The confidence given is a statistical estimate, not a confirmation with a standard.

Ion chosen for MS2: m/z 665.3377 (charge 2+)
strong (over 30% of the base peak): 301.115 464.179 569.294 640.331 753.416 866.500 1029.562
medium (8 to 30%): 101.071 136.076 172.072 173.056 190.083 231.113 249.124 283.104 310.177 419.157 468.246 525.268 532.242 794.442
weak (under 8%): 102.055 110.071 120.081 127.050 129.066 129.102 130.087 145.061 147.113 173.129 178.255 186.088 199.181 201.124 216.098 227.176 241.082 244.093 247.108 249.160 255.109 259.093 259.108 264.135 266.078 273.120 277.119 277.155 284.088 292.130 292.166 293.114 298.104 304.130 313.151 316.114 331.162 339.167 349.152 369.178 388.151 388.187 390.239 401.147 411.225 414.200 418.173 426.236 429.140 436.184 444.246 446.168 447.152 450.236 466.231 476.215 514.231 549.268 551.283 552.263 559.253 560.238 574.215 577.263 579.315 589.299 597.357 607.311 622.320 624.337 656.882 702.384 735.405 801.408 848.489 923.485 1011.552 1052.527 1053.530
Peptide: DGQYILATGTYK (99%)
Modified residues: none
Monoisotopic mass: 1328.6612 Da
Precursor error: -0.3 ppm
Share of listed intensity explained: 74%
From protein: Nucleolar protein 10 (NOL10, Q9BSC4)
Protein positions: 63-74
Protein's organism: Homo sapiens
Measured neutral mass: 1328.661 Da
Residues whose order the peaks leave open: D1-G2
What each peak is: 753.416 y7, 301.115 b3, 866.500 y8, 1029.562 y9, 640.331 y6, 464.179 b4, 569.294 y5, 101.071 Q immonium, 173.056 b2, 283.104 b3-H2O, 468.246 y4, 310.177 y2, 136.076 Y immonium, 436.184 a4, 577.263 b5, 735.405 y7-H2O, 186.088 int. GQ, 147.113 y1, 411.225 y3, 145.061 a2, 249.160 int. YI-CO, 277.155 int. YI, 622.320 y6-H2O, 848.489 y8-H2O, 446.168 b4-H2O, 447.152 b4-NH3, 1011.552 y9-H2O, 129.102 y1-H2O, 450.236 y4-H2O, 560.238 b5-NH3, 130.087 y1-NH3, 273.120 a3, 264.135 int. QY-CO, 551.283 y5-H2O, 349.152 int. GQY, 549.268 a5, 292.130 int. QY, 284.088 b3-NH3, 199.181 int. IL-CO, 292.166 y2-H2O, 552.263 y5-NH3, 331.162 int. ATGT, 390.239 int. YIL, 579.315 y10++, 227.176 int. IL, 559.253 b5-H2O

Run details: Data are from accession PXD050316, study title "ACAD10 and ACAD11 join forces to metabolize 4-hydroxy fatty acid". The sample under study is from Homo sapiens. The study examines how ACAD10 and ACAD11 metabolize 4-hydroxy fatty acids and how ACAD10 is internally cleaved during maturation. This dataset contains proteomic analysis of HA-tagged ACAD10 pulled down from HepG2 cells, used to map the internal cleavage site of ACAD10 by searching with trypsin or GluC (semi-specific) digestion settings. Sample conditions: material: cell lysate affinity pull-down; extract: anti-HA pull-down. Enzymatic digestion was performed using trypsin. Fragmentation was carried out by HCD, with Orbitrap Fusion Lumos as the instrument.